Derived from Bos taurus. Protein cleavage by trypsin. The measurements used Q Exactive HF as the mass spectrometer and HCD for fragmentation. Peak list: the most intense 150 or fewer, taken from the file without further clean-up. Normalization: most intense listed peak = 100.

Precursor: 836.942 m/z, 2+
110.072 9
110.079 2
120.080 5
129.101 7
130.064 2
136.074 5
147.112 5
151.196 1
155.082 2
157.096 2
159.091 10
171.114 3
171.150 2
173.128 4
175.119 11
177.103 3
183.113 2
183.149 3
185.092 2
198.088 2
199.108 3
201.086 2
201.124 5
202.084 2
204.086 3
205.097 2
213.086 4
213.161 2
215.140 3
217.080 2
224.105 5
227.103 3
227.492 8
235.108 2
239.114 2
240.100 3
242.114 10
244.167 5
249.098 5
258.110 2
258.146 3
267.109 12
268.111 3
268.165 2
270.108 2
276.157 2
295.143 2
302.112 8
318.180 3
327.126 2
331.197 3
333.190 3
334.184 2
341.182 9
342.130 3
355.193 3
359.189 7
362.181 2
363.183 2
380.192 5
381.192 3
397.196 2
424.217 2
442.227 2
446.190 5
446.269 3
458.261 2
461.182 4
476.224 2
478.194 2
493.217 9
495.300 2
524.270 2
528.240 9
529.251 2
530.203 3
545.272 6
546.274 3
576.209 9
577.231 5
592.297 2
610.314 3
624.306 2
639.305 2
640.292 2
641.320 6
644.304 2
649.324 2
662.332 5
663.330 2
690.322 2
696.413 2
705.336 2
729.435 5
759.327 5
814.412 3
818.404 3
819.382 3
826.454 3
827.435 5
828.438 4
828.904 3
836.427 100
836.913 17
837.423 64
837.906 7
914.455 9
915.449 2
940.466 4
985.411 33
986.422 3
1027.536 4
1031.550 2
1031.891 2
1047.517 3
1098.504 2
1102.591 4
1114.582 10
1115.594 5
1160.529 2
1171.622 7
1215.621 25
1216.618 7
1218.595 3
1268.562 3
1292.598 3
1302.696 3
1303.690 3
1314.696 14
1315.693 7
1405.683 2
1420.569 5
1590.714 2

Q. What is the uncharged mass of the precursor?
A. By the relation M = (m/z − 1.00728) × 2, M is 1671.869 Da.

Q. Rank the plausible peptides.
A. GTTVVTSLSSVLHDEK - 99%

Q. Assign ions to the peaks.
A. 147.11 = y_1; 276.16 = y_2; 528.24 = y_4; 641.32 = y_5; 827.44 = y_7; 914.46 = y_8; 1027.54 = y_9; 1114.58 = y_10; 1215.62 = y_11; 1314.70 = y_12; 359.19 = b_4; 458.26 = b_5; 129.10 = y_1-H2O; 258.15 = y_2-H2O; 624.31 = y_5-NH3; 649.32 = y_12-NH3^2; 242.11 = b_3-H2O; 341.18 = b_4-H2O; 331.20 = a_4; 110.07 = imm. H; 828.44 = y_7 M+1; 1115.59 = y_10 M+1; 1216.62 = y_11 M+1; 1315.69 = y_12 M+1

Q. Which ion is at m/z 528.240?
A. Assignment for m/z 528.240: y_4, i.e. the last 4 residues (HDEK), charge 1+.

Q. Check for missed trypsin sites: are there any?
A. No, none.